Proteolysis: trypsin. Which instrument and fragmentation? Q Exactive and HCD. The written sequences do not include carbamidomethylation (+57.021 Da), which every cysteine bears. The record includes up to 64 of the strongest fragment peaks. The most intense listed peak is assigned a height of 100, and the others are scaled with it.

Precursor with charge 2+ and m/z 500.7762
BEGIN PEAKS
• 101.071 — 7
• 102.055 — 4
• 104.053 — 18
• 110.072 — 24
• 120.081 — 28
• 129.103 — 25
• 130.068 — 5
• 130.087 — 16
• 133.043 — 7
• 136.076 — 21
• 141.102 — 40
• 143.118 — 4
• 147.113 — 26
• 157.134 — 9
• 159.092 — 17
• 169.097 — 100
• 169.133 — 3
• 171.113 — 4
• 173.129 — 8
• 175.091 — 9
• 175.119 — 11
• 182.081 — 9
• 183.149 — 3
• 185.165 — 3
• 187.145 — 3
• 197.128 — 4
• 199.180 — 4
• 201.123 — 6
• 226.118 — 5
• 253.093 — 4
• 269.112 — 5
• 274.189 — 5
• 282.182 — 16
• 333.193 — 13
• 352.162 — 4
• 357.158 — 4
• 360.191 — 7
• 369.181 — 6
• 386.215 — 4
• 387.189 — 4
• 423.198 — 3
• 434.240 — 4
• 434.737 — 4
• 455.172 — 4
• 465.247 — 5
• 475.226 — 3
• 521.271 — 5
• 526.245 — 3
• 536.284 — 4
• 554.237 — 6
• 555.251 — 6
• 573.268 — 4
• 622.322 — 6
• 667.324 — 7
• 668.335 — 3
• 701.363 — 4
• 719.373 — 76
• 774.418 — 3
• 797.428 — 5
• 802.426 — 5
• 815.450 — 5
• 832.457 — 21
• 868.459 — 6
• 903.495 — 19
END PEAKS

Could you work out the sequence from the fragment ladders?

A precursor at m/z 500.7762 with charge 2+ means a neutral mass of 999.538 Da.

y series, C-terminal end first, starting from the mass of water plus a proton (19.018):
y1 147.113: +128.095 = K
y2 333.193: +186.080 = W
y3 434.240: +101.047 = T
y4 521.271: +87.031 = S
y5 622.322: +101.051 = T
y6 719.373: +97.051 = P
y7 832.457: +113.084 = L/I
y8 903.495: +71.038 = A
Subtracting the last y ion from MH+: 97.05 = P

From a start of one proton (1.007), the b ions read from the N-terminal end:
b2 169.097: +168.090 = a gap that could be A + P
b3 282.182: +113.085 = L/I

The peptide PALPTSTWK is the match, with a theoretical mass of 999.539 Da. Note that the steps do not separate L from I.

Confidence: 0.99
Fragment annotation:
ion	m/z
y1	147.113
y2	333.193
y3	434.240
y4	521.271
y5	622.322
y6	719.373
y6²⁺	360.191
y7	832.457
y8	903.495
b2	169.097
b3	282.182
y1-H2O	129.103
y1-NH3	130.087
y6-H2O	701.363
a2	141.102
internal PTST	387.189
internal PTSTW	573.268
Imm-W	159.092